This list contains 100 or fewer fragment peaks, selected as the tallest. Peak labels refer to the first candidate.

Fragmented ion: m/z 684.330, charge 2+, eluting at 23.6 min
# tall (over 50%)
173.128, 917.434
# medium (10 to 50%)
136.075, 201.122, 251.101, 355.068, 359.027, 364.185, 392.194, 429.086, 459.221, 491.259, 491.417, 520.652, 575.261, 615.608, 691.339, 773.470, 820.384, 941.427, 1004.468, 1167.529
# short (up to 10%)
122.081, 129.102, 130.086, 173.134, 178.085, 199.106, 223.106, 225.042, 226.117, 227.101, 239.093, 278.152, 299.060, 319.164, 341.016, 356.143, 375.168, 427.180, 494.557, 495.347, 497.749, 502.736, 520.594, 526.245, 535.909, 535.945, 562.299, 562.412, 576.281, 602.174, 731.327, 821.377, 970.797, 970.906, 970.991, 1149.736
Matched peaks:
- 278.152: y2 +MK
- 392.194: y3 +N
- 491.259: y4 +V
- 562.299: y5 +A
- 691.339: y6 +E
- 820.384: y7 +E
- 917.434: y8 +P
- 459.221: y8++
- 1004.468: y9 +S
- 502.736: y9++
- 1167.529: y10 +Y
- 201.122: b2 +SI
- 364.185: b3 +Y
- 129.102: y1-H2O
- 130.086: y1-NH3
- 375.168: y3-NH3
- 575.261: y10-H2O++
- 173.128: a2
- 199.106: internal-PE-CO
- 223.106: internal-YS-CO
- 227.101: internal-PE
- 251.101: internal-YS
- 356.143: internal-PEE
- 427.180: internal-PEEA
- 526.245: internal-PEEAV
- 136.075: immonium Y
Peptide call: SIYSPEEAVNMK
How sure: confident, 99%
Explained intensity: 68%; Backbone bonds with an ion: 9 of 11; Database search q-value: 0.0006; Protein match: Stress-induced protein sti1 (SS50377_16779, V6LGQ7); Protein positions: 374-385; Organism: Spironucleus salmonicida; Stretches of unproven order: S1-I2, M11-K12

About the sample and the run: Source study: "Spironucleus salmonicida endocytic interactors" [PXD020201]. The sample was prepared from Spironucleus salmonicida. Enzymatic digestion was performed using trypsin. Spectra were acquired on Orbitrap Fusion Lumos.